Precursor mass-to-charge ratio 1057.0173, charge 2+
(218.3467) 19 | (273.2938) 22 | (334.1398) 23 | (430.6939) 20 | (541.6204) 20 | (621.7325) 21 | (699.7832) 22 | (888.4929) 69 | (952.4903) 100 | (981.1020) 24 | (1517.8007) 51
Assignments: 952.4903 -> y8, 1517.8007 -> y13, 888.4929 -> y8-CH4SO, 334.1398 -> b3-H2O
Putative peptide: STYEDPNIQIPM[Oxidation]IVASYR
Certainty: possible, 60%
Lower-ranked matches: something unlisted (possible, 40%)
Neutral mass: 2112.020 Da

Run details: Sample: Flavobacterium johnsoniae. Recorded for this sample: strain: CJ1827 (streptomycin-resistant derivative of ATCC 17061); material: cell lysate; medium: Casitone Yeast Extract (CYE); extract: anti-GFP co-immunoprecipitation after DSSO cross-linking. The peptides result from digestion with trypsin. The mass spectrometer was Q Exactive Plus. Fragment m/z values are singly charged equivalents where a charge could be assigned, and as recorded otherwise.